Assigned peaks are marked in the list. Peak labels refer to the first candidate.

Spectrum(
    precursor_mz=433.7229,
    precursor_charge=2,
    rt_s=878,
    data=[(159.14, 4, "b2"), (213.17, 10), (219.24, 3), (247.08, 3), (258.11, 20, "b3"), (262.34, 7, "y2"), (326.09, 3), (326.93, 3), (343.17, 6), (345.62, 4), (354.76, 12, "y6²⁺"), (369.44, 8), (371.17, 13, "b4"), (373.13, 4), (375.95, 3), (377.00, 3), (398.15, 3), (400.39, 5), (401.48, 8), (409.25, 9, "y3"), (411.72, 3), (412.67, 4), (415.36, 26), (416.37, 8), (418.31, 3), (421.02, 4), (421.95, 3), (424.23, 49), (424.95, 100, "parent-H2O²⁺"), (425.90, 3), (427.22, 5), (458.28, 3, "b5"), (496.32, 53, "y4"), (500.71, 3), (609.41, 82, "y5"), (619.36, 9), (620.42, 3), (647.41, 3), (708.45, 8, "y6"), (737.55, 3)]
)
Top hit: TGVLSM[Oxidation]SR - 0.99
Calculated monoisotopic mass: 865.4328 Da
Precursor error: -1.7 ppm
Share of listed intensity explained: 62%
Order not fixed by the main ion series: T1-G2, S7-R8

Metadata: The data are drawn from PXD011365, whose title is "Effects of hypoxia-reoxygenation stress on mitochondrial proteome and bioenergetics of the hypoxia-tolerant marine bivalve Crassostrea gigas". Sample species: Magallana gigas. Conditions of this sample: material: gill mitochondria. The enzyme used for digestion was trypsin. The method of fragmentation was CID. The fragment scans are low resolution (about ±0.5 m/z).